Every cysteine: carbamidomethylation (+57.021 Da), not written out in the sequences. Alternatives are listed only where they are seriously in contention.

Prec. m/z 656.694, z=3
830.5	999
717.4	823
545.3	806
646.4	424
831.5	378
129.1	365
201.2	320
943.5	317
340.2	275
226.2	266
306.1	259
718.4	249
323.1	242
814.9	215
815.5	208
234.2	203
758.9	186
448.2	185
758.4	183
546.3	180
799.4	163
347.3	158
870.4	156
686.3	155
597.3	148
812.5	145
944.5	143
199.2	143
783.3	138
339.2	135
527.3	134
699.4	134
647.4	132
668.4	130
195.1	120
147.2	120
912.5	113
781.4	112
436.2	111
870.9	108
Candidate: NPQLAEEDKILATPTLSK (0.99)
PTMs: none
Calculated monoisotopic mass: 1967.0575 Da
Matched intensity: 72%
Peak annotations:
- y1-H2O, 129.1
- y1, 147.2
- b2-NH3, 195.1
- y2, 234.2
- b3-NH3, 323.1
- b3, 340.2
- y3, 347.3
- b4-NH3, 436.2
- y4, 448.2
- y5-H2O or y10-H2O 2+, 527.3
- y5, 545.3
- y5 isotope, 546.3
- y6, 646.4
- y6 isotope, 647.4
- y7-H2O, 699.4
- y7, 717.4
- y7 isotope, 718.4
- y14 2+, 758.9
- y8-H2O, 812.5
- y15 2+, 814.9
- y8, 830.5
- y8 isotope, 831.5
- y9, 943.5
- y9 isotope, 944.5

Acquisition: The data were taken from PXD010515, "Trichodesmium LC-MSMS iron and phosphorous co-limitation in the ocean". Sample origin: Trichodesmium erythraeum IMS101. Experimental condition: strain: IMS101. Enzyme used for proteolysis: trypsin. MS instrument: Orbitrap Fusion. MS2 resolution: low (0.5 m/z tolerance).